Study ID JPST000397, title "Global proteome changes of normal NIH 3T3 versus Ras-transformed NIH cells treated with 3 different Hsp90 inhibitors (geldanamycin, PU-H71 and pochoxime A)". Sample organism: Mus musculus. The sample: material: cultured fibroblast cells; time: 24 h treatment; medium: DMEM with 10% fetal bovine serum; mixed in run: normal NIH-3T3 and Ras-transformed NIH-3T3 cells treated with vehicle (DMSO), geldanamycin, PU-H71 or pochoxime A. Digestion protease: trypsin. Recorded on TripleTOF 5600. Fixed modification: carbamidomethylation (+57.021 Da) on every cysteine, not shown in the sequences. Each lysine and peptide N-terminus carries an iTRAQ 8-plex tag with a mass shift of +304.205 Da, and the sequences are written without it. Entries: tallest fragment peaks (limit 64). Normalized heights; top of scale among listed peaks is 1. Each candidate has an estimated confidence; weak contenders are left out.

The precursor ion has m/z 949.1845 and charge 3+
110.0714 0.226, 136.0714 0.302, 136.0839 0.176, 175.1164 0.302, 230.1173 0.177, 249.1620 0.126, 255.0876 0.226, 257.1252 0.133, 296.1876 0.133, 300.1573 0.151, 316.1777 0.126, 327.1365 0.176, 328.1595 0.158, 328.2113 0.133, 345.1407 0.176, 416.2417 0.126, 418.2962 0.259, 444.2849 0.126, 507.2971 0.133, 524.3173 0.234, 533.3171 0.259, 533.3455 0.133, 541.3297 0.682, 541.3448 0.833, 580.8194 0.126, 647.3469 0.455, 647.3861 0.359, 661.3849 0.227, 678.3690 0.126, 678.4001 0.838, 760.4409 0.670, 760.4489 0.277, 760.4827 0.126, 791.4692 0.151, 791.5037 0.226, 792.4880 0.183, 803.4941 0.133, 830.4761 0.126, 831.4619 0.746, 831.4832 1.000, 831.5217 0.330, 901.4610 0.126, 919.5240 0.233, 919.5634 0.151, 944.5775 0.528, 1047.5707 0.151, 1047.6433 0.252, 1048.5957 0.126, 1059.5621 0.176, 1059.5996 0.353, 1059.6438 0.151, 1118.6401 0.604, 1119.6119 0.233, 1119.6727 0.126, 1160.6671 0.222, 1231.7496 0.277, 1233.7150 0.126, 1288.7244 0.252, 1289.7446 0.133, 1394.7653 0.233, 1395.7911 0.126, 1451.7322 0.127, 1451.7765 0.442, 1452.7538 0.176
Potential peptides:
1. LDNLAIDTQYYLAQQIHPVVAR (confidence 0.99)
Formula: C122[13C]7H205N34[15N]O37
Calculated monoisotopic mass: 2844.5441 Da
Intensity explained: 51%
Bond coverage: 17 of 21
Source protein: DNA polymerase alpha catalytic subunit (Pola1, P33609)
Position in protein: 1205-1226
Protein's organism: Mus musculus
Measured neutral mass: 2844.532 Da
Stretches of unproven order: N3-L4, A13-Q14, V19-A21
Fragment ions: 110.07 imm. H, 175.12 y1, 257.13 int QQ, 300.16 int AID, 328.16 int AQQ, 345.14 int DTQ, 418.30 b1, 444.28 y4, 524.32 y5-NH3, 533.32 b2, 541.34 y5, 661.38 y6-NH3, 678.40 y6, 760.45 b4, 791.50 y7, 803.49 a5, 831.48 b5, 919.56 y8, 944.58 b6, 1059.60 b7, 1118.64 y10, 1160.67 b8, 1231.75 y11, 1288.72 b9, 1394.77 y12, 1451.78 b10